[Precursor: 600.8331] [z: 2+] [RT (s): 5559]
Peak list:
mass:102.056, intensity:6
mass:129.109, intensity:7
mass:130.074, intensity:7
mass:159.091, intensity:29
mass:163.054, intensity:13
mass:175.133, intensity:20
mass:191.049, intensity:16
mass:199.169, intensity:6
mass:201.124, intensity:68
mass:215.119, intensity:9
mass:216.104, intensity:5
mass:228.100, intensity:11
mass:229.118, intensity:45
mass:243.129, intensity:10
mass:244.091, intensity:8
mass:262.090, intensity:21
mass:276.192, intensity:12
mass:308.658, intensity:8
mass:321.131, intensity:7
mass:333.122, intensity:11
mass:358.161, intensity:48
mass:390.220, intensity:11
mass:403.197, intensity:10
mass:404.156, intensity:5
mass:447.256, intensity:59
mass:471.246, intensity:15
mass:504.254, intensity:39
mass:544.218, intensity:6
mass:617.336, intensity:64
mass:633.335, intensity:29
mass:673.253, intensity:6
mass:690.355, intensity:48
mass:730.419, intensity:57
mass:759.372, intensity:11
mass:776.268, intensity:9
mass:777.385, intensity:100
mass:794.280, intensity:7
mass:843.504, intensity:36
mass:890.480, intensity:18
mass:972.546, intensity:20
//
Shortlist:
1) DLELLLTNNR [99%]
PTMs: none | Molecular formula: C51H89N15O18 | Error: +0.5 ppm | Intensity explained: 43% | Backbone bonds with an ion: 5 of 9 | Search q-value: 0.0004 | Neutral mass: 1199.652 Da | Order taken from the database: D1-L2, T7-R10
What each peak is: 504.254 [y4], 617.336 [y5], 730.419 [y6], 843.504 [y7], 972.546 [y8], 229.118 [b2], 358.161 [b3], 471.246 [b4], 201.124 [a2], 102.056 [Imm-E]

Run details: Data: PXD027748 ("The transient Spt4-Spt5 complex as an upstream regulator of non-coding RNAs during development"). Origin (species): Paramecium tetraurelia. Enzyme: trypsin. Acquisition instrument: Q Exactive.